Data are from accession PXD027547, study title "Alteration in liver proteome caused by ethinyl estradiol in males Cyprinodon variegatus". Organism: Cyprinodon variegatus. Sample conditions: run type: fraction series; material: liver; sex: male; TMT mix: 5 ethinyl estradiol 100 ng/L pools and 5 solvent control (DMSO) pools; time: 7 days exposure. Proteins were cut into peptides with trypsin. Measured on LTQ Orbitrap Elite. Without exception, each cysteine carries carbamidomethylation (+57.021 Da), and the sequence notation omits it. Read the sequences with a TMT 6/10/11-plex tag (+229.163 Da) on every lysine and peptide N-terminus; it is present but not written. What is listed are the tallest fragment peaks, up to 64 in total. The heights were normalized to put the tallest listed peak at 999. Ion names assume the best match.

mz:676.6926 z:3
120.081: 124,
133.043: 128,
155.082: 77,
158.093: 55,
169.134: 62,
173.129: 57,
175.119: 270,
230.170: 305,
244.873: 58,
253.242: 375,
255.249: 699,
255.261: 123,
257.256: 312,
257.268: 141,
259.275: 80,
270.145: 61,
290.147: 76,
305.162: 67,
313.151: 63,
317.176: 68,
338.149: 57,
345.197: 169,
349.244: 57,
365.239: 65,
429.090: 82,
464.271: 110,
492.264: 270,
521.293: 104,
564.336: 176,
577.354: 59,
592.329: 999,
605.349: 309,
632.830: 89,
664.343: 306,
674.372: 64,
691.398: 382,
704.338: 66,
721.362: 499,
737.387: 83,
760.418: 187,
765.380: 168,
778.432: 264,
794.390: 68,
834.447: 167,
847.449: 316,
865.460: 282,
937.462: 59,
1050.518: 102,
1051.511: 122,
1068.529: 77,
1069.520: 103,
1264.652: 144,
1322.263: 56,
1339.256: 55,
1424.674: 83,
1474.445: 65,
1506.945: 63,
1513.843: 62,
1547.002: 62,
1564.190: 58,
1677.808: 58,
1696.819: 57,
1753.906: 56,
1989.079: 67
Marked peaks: 175.119 -> y1 +R, 664.343 -> y6, 721.362 -> y7 +G, 834.447 -> y8 +L, 1050.518 -> y10 +SE, 464.271 -> b2 +FS, 521.293 -> b3 +G, 592.329 -> b4 +A, 691.398 -> b5 +V, 778.432 -> b6 +S, 865.460 -> b7 +S, 158.093 -> y1-NH3, 305.162 -> y2-NH3, 704.338 -> y7-NH3, 760.418 -> b6-H2O, 847.449 -> b7-H2O, 349.244 -> a1, 564.336 -> a4, 155.082 -> int GP, 313.151 -> int GPGT, 120.081 -> imm F, 230.170 -> whole tag
Hits:
#1 FSGAVSSLSELGPGTSFR	99%
PTMs: only the fixed ones
Chemical formula: C87[13C]4H143N22[15N]O29
Cleavages seen: 11 of 17